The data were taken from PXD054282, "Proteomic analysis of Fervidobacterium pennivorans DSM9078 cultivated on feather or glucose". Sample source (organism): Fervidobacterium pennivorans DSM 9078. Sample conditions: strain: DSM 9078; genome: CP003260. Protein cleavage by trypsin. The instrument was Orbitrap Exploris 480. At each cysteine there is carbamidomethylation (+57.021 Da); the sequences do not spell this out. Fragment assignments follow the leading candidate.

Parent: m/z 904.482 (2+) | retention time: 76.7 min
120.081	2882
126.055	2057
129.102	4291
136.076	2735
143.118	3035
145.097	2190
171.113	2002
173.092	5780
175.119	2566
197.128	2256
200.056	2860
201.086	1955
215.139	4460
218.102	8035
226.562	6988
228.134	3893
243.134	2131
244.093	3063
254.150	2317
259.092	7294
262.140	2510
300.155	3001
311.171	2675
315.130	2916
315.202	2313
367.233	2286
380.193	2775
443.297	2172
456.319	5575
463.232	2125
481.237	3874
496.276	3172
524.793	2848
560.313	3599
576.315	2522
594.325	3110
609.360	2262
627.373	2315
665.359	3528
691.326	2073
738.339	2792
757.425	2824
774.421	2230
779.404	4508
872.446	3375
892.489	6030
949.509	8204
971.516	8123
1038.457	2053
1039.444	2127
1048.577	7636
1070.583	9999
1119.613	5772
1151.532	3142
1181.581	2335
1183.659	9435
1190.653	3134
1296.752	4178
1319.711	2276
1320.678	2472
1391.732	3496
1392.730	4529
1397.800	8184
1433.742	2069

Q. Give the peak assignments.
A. 949.509 (b9+), 1048.577 (b10+), 892.489 (b8+), 1119.613 (b11+), 779.404 (b7+), 215.139 (a2+), 228.134 (internal GVA), 481.237 (b4+), 560.313 (b11++), 665.359 (b6+), 1190.653 (b12+), 594.325 (b5+), 315.130 (internal AEN), 524.793 (b10++), 380.193 (b3+), 576.315 (b5-H2O+), 262.140 (y3+), 774.421 (y16-H2O++), 243.134 (b2+), 463.232 (b4-H2O+), 1433.742 (b14+)

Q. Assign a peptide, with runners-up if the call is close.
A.
#1 LEHTIANLGVAAENLTAA | almost certain

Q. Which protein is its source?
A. Flagellin (Ferpe_1852, H9UEF9), residues 327 to 344; number of other genes with the same peptide: 1.

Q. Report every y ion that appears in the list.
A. y3.

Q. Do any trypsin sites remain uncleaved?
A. Zero missed sites.